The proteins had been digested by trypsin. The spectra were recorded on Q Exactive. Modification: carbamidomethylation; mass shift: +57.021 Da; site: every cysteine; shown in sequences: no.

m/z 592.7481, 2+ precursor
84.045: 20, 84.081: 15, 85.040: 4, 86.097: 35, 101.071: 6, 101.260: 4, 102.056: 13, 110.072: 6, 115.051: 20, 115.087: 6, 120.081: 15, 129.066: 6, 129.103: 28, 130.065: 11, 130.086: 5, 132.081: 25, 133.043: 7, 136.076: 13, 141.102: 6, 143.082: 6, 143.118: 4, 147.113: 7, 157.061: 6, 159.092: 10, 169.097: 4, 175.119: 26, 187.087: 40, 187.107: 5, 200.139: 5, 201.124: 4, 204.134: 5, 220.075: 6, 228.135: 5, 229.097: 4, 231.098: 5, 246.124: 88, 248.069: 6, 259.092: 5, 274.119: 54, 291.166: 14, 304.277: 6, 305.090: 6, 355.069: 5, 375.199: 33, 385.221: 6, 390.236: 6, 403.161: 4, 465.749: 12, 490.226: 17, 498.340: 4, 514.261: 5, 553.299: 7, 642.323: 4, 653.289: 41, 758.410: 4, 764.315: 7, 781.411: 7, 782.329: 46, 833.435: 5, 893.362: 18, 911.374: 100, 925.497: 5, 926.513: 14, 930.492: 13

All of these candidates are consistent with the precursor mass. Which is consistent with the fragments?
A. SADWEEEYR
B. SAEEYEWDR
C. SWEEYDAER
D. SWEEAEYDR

SWEEYDAER, choice C.

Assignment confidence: 0.99
Interpreted peaks:
m/z 84.045: E-H2O immonium
m/z 102.056: E immonium
m/z 136.076: Y immonium
m/z 159.092: W immonium
m/z 175.119: y1
m/z 231.098: internal EE-CO
m/z 246.124: a2
m/z 259.092: internal EE
m/z 274.119: b2
m/z 375.199: y3
m/z 403.161: b3
m/z 490.226: y4
m/z 653.289: y5
m/z 764.315: y6-H2O
m/z 782.329: y6
m/z 893.362: y7-H2O
m/z 911.374: y7